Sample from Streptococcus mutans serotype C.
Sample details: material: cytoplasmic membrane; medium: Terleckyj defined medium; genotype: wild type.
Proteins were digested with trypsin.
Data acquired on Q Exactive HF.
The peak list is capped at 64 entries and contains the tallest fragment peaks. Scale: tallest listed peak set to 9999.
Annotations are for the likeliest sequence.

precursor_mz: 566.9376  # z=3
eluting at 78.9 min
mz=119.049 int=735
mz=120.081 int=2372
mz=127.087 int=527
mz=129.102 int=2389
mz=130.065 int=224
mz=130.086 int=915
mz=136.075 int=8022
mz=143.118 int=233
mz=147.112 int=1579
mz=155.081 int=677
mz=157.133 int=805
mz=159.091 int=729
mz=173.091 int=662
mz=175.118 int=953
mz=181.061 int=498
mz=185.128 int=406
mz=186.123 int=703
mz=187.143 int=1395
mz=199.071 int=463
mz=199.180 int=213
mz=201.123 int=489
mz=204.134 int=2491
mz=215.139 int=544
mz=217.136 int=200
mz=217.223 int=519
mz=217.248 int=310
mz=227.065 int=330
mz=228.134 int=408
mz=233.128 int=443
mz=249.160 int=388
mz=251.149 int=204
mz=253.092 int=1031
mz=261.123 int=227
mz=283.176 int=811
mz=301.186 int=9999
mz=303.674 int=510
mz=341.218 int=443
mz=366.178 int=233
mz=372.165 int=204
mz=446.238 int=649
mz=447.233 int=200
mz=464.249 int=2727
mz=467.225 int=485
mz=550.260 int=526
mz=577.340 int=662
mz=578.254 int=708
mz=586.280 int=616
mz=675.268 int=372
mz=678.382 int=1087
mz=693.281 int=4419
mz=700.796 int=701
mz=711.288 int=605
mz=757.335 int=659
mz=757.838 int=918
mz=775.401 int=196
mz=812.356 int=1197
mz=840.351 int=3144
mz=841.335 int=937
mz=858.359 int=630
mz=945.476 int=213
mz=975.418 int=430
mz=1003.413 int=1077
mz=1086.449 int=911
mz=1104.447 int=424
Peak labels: 147.112 = y1, 204.134 = y2, 301.186 = y3, 464.249 = y4, 678.382 = y6, 711.288 = b6, 858.359 = b7, 129.102 = y1-H2O, 130.086 = y1-NH3, 186.123 = y2-H2O, 283.176 = y3-H2O, 446.238 = y4-H2O, 227.065 = b2-H2O, 578.254 = b5-H2O, 693.281 = b6-H2O, 840.351 = b7-H2O, 1003.413 = b8-H2O, 127.087 = internal-PG-CO, 155.081 = internal-PG, 187.143 = internal-TL-CO, 215.139 = internal-TL, 233.128 = internal-YP-CO, 251.149 = internal-LH, 253.092 = internal-HD, 261.123 = internal-YP, 366.178 = internal-LHD, 467.225 = internal-DTLH, 120.081 = F immonium, 136.075 = Y immonium
Top hit: EDTLHDFYTLYPGK
Probability correct: 0.99
Formula: C79H111N17O25
Explained intensity: 73%
Backbone bonds with an ion: 7 of 13
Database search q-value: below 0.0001
Protein match: Alpha-1,4 glucan phosphorylase (IGS65_001035, A0AAX1K3M9)
Residues: 433-446
Protein's organism: Streptococcus mutans
Measured neutral mass: 1697.791 Da
Order taken from the database: E1-D6, T9-L10